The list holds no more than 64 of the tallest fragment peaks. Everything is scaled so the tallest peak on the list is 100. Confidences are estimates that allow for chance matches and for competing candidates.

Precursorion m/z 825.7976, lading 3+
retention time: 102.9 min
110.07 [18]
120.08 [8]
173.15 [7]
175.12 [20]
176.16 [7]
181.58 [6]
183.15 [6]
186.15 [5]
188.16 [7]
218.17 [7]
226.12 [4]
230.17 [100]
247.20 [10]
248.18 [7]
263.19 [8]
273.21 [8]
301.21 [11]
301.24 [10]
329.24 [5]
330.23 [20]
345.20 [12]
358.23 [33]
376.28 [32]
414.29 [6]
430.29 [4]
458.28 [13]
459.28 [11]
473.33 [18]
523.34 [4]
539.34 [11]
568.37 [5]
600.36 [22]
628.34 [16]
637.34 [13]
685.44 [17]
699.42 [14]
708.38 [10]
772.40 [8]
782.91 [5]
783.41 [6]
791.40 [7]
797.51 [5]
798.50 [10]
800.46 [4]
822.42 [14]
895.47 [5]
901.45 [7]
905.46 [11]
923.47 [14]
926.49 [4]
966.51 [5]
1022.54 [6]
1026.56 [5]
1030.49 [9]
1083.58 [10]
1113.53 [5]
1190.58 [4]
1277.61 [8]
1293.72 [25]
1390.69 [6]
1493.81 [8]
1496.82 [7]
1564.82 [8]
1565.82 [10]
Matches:
1) (tmt)-ALADVVIPQEYGISREEK(tmt) (highly likely, 90%)
Modifications: a TMT 6/10/11-plex tag on the N-terminus and a TMT 6/10/11-plex tag on K18
Molecular formula: C105[13C]8H185N25[15N]2O34
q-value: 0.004
Protein: Inositol hexakisphosphate and diphosphoinositol-pentakisphosphate kinase 1 (Ppip5k1, A2ARP1)
Location: 766-783
Protein's organism: Mus musculus
Matched peaks: 230.17 [intact tag]; 376.28 [y1]; 600.36 [b4]; 699.42 [b5]; 301.21 [b1]; 798.50 [b6]; 1565.82 [y11 iso1]; 273.21 [a1]; 1564.82 [y11]; 414.29 [b2]; 783.41 [y11^2 iso1]; 782.91 [y11^2]

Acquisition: Species of origin: Mus musculus. Recorded for this sample: strain: C57BL/6J background; material: hippocampus; time: postnatal day 20; extract: total proteome (phospho-enrichment flow-through), high-pH reversed-phase fraction; tmt mix: 5 control and 5 Ndr1/2 double knockout hippocampi; fraction: high-pH fraction 4. Digestion protease: trypsin. Tandem mass spectra were obtained on Orbitrap Eclipse by means of HCD fragmentation.